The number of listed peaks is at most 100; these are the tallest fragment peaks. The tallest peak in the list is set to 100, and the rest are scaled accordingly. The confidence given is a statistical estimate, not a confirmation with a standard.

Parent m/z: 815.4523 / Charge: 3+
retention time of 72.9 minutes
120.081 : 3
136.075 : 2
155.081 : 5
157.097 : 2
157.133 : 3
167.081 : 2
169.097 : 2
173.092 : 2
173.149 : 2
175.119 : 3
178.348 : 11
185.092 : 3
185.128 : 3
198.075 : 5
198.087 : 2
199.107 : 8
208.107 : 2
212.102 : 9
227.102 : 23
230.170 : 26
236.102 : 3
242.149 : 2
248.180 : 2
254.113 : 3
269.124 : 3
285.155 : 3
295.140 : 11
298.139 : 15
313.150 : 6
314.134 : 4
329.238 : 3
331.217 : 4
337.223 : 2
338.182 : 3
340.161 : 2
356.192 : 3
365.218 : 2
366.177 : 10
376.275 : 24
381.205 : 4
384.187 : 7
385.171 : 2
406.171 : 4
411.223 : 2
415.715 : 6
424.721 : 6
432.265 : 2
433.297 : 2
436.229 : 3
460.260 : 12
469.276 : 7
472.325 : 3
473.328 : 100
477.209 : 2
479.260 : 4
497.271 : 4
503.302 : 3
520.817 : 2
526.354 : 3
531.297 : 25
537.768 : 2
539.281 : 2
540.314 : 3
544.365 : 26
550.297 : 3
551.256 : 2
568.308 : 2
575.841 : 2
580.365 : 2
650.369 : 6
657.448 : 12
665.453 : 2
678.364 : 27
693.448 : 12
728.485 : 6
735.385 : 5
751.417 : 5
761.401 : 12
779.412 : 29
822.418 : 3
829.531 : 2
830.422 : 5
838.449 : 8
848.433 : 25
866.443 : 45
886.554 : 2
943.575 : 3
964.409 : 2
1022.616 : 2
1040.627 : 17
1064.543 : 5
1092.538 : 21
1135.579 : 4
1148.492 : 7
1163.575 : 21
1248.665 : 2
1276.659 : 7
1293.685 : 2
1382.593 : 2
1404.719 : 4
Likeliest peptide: [TMT6plex]-TEAFTSPEALQPGGTALAPK[TMT6plex]
Reliability: confident
Next best: none
PTMs: a TMT 6/10/11-plex tag on the N-terminus and a TMT 6/10/11-plex tag on K20
Molecular formula: C104[13C]8H180N24[15N]2O34
Calculated mass: 2443.3364 Da
Precursor error: -0.6 ppm
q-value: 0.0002
Protein: Retinoic acid-induced protein 1 (RAI1, Q7Z5J4)
Location: 1426-1445
Organism: Homo sapiens
Measured neutral mass: 2443.335 Da
Residues the ladder does not order: P7-E8
Peak assignments: 473.328 (y2), 866.443 (b6), 779.412 (b5), 678.364 (b4), 544.365 (y3), 230.170 (intact tag), 848.433 (b6-H2O), 531.297 (b3), 376.275 (y1), 227.102 (internal-PE), 1092.538 (b8), 1163.575 (b9), 1040.627 (y9), 298.139 (internal-PEA), 657.448 (y4), 460.260 (b2), 761.401 (b5-H2O), 212.102 (internal-PGG), 199.107 (internal-PE-CO), 838.449 (a6), 1276.659 (b10), 384.187 (internal-PGGTA), 728.485 (y5), 650.369 (a4), 313.150 (internal-PGGT), 1064.543 (a8), 155.081 (internal-PG), 751.417 (a5), 1135.579 (a9), 314.134 (internal-SPE), 1404.719 (b11), 497.271 (internal-PGGTAL), 331.217 (b1), 185.092 (internal-SP), 157.133 (internal-AL-CO), 120.081 (imm F), 185.128 (internal-AL), 943.575 (y8), 503.302 (a3), 526.354 (y3-H2O), 432.265 (a2), 411.223 (internal-PEAL), 886.554 (y7), 1022.616 (y9-H2O), 242.149 (internal-LQ), 167.081 (internal-SP-H2O), 829.531 (y6), 520.817 (y9^2), 539.281 (internal-PEALQ), 157.097 (internal-SP-CO), 1248.665 (a10), 340.161 (internal-QPGG), 385.171 (internal-SPEA), 169.097 (internal-AP), 575.841 (y10-H2O^2), 173.092 (internal-TA)

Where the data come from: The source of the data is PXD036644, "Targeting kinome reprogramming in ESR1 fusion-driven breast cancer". The study's record names Homo sapiens and Mus musculus. Recorded for this sample: material: patient-derived xenograft tumor; clinical group: ER-positive breast cancer; fraction: 04. Digestion was done with trypsin. The fragmentation method was HCD, and the measurements were made on LTQ Orbitrap.